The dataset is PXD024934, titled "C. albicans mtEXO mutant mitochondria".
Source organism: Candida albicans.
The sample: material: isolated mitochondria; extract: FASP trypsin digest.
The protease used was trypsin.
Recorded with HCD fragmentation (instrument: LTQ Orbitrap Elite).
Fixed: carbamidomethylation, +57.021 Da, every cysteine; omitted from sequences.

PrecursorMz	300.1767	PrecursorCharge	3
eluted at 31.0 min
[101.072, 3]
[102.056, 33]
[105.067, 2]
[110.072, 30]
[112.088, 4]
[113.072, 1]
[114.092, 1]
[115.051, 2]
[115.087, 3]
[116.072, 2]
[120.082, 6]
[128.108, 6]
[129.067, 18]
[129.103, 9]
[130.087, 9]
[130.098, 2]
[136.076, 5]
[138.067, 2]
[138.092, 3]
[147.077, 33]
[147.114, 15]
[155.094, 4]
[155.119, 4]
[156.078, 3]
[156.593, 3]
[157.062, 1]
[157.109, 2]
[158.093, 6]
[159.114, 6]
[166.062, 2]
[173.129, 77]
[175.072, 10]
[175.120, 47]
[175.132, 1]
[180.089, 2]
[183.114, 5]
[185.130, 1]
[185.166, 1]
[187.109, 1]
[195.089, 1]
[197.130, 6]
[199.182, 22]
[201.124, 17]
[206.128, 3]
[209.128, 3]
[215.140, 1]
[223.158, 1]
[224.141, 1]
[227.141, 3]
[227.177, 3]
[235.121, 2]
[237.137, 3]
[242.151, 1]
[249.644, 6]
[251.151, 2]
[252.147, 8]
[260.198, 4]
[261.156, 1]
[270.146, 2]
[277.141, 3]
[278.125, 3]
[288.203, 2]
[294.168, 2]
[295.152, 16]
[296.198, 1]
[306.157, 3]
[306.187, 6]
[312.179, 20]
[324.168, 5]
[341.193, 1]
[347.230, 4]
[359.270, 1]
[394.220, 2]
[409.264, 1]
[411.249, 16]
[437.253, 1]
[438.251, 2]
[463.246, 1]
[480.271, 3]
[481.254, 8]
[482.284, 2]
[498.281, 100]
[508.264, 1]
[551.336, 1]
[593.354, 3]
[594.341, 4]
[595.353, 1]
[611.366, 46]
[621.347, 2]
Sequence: SSIISVHR
Match confidence: 0.99
Monoisotopic mass: 897.5032 Da | Protein match: Uncharacterized protein (CAALFM_C200400CA, A0A1D8PG37) | Protein positions: 26-33 | Species: Candida albicans | Cleavage: one end was not made by the enzyme
Interpreted peaks: {"imm(H)": 110.07, "imm(R-NH3)": 112.09, "a2": 147.08, "y2 2+": 156.59, "b2-H2O": 157.06, "y1-H2O": 157.11, "y1-NH3": 158.09, "internal SV-CO": 159.11, "internal SI-CO": 173.13, "b2": 175.07, "y1": 175.12, "internal SI-H2O": 183.11, "internal SV": 187.11, "internal II-CO": 199.18, "internal SI": 201.12, "y3 2+": 206.13, "internal II": 227.18, "internal VH": 237.14, "y4 2+": 249.64, "b3-H2O": 270.15, "y2-H2O": 294.17, "y2-NH3": 295.15, "internal SVH-H2O": 306.16, "y5 2+": 306.19, "y2": 312.18, "internal SVH": 324.17, "y3-NH3": 394.22, "y3": 411.25, "internal ISVH": 437.25, "y4-H2O": 480.27, "y4-NH3": 481.25, "y4": 498.28, "y5-H2O": 593.35, "y5-NH3": 594.34, "y5": 611.37}